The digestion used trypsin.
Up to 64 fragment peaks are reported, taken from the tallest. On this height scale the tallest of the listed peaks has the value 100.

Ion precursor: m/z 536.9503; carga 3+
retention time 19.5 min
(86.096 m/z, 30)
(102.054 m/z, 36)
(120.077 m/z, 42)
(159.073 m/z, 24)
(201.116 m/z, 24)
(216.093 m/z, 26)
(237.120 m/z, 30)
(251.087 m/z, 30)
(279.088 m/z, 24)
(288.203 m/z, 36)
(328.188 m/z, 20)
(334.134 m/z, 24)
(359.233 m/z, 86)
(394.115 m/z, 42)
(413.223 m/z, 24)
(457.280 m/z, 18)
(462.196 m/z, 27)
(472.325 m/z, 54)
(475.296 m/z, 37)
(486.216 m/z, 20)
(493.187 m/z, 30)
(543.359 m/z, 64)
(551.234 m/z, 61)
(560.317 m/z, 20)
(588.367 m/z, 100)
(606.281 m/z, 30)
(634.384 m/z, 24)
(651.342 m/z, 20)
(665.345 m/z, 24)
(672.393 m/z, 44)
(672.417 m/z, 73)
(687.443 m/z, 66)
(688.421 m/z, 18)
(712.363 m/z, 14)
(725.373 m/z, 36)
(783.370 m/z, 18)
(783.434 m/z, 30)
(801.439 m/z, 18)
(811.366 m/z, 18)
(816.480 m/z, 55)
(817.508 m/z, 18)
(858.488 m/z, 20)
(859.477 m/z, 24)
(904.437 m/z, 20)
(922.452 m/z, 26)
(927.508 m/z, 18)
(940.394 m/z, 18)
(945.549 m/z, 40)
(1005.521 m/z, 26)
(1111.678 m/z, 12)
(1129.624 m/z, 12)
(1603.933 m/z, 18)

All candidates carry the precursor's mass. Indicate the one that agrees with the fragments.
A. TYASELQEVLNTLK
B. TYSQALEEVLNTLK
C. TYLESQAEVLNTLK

Which one? B, TYSQALEEVLNTLK. Count the b and y ions that match: 5 for A, 8 for B and 5 for C.

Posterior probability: 0.99
Assignments:
- 588.367: y5
- 687.443: y6
- 551.234: b5
- 816.480: y7
- 945.549: y8
- 475.296: y4
- 102.054: immonium E
- 237.120: a2
- 86.096: immonium L/I
- 462.196: b4-H2O
- 922.452: b8
- 334.134: b3-H2O
- 904.437: b8-H2O
- 457.280: y4-H2O
- 927.508: y8-H2O
- 1129.624: y10
- 1111.678: y10-H2O